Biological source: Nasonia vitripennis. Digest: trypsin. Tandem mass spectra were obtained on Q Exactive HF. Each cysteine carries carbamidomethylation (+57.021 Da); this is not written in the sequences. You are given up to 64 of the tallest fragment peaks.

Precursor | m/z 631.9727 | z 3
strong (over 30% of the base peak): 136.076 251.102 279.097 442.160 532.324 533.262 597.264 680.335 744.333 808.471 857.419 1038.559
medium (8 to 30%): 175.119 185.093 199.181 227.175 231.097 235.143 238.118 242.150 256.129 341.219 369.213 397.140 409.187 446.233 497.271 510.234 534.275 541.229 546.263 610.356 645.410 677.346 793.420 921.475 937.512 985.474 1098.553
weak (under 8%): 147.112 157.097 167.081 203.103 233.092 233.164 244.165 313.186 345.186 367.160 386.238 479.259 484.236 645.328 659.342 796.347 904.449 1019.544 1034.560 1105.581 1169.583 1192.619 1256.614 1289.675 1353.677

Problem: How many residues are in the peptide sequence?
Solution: Length: 16 residues.

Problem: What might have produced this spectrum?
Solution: DYYVPSALQLFSTSM(ox)R
Confidence in the match: confident, 99%

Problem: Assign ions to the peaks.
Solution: 136.076: imm. Y; 157.097: internal PS-CO; 167.081: internal PS-H2O; 175.119: y1; 185.093: internal PS; 238.118: internal PSA-H2O; 242.150: internal LQ; 251.102: a2; 256.129: internal PSA; 279.097: b2; 313.186: internal ALQ; 345.186: y3-CH4SO; 369.213: internal PSAL; 409.187: y3; 442.160: b3; 446.233: y4-CH4SO; 484.236: y8-H2O++; 497.271: internal PSALQ; 510.234: y4; 533.262: y5-CH4SO; 541.229: b4; 597.264: y5; 610.356: internal PSALQL; 677.346: y12++; 680.335: y6-CH4SO; 744.333: y6; 793.420: y7-CH4SO; 796.347: b7; 857.419: y7; 921.475: y8-CH4SO; 985.474: y8; 1034.560: y9-CH4SO; 1098.553: y9; 1169.583: y10; 1256.614: y11; 1289.675: y12-CH4SO; 1353.677: y12
Probable co-eluting peptide: LLTEYLPFLR (2+, m/z 632.87): 227.175: b2; 532.324: y4; 645.410: y5; 808.471: y6; 937.512: y7; 1038.559: y8